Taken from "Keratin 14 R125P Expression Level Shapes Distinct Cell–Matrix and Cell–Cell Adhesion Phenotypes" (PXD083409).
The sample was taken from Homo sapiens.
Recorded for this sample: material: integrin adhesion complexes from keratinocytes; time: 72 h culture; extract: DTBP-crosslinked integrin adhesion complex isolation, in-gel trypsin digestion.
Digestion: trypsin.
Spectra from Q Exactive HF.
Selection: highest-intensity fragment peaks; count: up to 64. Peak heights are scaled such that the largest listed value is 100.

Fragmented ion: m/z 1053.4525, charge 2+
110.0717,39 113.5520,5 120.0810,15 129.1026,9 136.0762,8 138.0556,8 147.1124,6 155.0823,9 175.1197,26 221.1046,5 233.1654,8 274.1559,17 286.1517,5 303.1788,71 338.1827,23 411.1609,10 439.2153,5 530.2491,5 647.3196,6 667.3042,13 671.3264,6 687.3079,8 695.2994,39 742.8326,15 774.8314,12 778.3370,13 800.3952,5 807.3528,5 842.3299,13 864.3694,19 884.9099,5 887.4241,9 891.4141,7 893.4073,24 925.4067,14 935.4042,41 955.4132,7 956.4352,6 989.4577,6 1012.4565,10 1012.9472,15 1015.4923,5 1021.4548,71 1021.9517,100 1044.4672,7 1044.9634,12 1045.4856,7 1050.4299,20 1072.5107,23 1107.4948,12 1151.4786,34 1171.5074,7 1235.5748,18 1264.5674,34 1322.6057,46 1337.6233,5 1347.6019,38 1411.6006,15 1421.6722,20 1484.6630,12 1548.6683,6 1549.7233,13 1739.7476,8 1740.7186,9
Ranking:
1) C[+39.9949]LPGFHM[+15.9949]LTDAGC[+57.0215]TQDQR	medium, 75%
Neutral mass: 2104.890 Da
Labelled peaks:
110.0717 → immonium H
120.0810 → immonium F
175.1197 → y1
286.1517 → y2-NH3
303.1788 → y2
647.3196 → y5
667.3042 → a6
695.2994 → b6
742.8326 → y13-CH4SO++
774.8314 → y13++
778.3370 → b7-CH4SO
807.3528 → y6
842.3299 → b7
864.3694 → y7
893.4073 → y16-CH4SO++
925.4067 → y16++
935.4042 → y8
955.4132 → b8
1021.4548 → prec-CH4SO++
1021.9517 → prec-CH4SO++ 13C
1050.4299 → y9
1107.4948 → b10-CH4SO
1151.4786 → y10
1171.5074 → b10
1264.5674 → y11
1347.6019 → y12-CH4SO
1411.6006 → y12
1484.6630 → y13-CH4SO
1548.6683 → y13